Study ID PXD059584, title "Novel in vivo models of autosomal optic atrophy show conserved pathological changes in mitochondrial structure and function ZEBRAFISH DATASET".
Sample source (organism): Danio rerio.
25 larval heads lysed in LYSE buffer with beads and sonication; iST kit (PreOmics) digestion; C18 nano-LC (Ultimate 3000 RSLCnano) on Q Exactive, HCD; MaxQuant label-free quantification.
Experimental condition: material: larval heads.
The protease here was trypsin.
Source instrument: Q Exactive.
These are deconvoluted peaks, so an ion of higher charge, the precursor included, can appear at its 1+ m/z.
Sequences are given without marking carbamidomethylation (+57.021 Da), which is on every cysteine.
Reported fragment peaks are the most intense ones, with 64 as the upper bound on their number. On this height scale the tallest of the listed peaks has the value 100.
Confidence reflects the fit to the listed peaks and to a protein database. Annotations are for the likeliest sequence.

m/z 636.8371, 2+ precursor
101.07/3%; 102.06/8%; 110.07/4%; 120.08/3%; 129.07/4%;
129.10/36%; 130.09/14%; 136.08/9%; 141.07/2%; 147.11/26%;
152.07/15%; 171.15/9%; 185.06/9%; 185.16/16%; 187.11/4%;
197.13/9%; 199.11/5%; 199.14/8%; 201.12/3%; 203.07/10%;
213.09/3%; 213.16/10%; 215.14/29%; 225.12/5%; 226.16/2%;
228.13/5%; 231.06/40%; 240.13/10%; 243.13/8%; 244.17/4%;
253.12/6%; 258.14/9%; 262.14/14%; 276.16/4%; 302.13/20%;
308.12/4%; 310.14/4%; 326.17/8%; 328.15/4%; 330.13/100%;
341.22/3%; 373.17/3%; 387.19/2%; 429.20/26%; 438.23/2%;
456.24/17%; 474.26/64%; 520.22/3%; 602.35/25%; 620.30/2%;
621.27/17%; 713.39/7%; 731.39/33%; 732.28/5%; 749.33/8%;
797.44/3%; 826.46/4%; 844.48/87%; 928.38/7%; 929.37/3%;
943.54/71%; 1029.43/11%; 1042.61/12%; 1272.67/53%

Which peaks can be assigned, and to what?
- 147.11: y1 +K
- 276.16: y2 +E
- 474.26: y4 +PT
- 602.35: y5 +K
- 731.39: y6 +E
- 844.48: y7 +I
- 943.54: y8 +V
- 1042.61: y9 +V
- 231.06: b2 +DD
- 330.13: b3 +V
- 429.20: b4 +V
- 129.10: y1-H2O
- 130.09: y1-NH3
- 258.14: y2-H2O
- 456.24: y4-H2O
- 713.39: y6-H2O
- 826.46: y7-H2O
- 203.07: a2
- 302.13: a3
- 1272.67: parent
- 171.15: int(VV-CO)
- 185.16: int(VI-CO)
- 199.11: int(PT)
- 199.14: int(VV)
- 213.16: int(VI)
- 215.14: int(IE-CO)
- 225.12: int(IE-H2O)
- 226.16: int(KP)
- 243.13: int(IE)
- 310.14: int(PTE-H2O)
- 328.15: int(PTE)
- 102.06: imm. E

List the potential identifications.
DDVVIEKPTEK - confident, 99%

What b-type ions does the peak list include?
b2, b3 and b4.

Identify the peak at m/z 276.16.
Peak m/z 276.16 -> y2: the last 2 residues (EK), charge 1+.

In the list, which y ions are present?
y1, y2, y4, y5, y6, y7, y8 and y9.

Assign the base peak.
m/z 330.13, ion b3, the first 3 residues (DDV), charge 1+.